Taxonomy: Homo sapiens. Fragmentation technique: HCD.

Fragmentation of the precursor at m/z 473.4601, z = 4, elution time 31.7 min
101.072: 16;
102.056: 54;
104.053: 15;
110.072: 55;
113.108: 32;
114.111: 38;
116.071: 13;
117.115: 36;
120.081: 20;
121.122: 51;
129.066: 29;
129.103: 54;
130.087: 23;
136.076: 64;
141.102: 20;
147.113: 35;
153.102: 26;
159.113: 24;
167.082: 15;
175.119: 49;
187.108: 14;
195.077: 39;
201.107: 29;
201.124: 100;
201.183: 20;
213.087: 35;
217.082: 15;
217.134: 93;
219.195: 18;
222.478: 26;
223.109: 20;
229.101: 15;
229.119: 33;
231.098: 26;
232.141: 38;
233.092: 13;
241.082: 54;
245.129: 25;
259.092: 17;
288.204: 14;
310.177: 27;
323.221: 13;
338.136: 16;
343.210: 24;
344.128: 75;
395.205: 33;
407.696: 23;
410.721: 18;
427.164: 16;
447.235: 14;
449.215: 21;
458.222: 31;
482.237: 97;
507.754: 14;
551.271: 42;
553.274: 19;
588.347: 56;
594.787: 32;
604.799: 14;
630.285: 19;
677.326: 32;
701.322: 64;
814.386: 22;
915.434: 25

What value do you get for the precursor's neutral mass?
Using (m/z − 1.00728) × 4, the mass is 1889.811 Da.

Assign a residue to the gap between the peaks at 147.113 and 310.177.
Gap of 163.064 observed, consistent with residue mass 163.063 for tyrosine (Y).

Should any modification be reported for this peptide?
No modifications to list.

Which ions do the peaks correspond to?
a1	102.056
imm(M)	104.053
imm(H)	110.072
y1-H2O	129.103
y1-NH3	130.087
imm(Y)	136.076
y1	147.113
a2	231.098
b2-H2O	241.082
b2	259.092
y2	310.177
b3-H2O	338.136
PMD internal	344.128
y6^2	407.696
y3	447.235
y7-H2O^2	449.215
y7^2	458.222
y8^2	507.754
y9^2	551.271
y10^2	594.787
y5	677.326
y6	814.386
y7	915.434

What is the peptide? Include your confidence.
EEPMDTSSVTHTEHYK (very high, 99%)

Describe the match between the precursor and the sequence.
By calculation the m/z is 473.4598, which means an error of +0.6 ppm.

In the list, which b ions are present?
b2.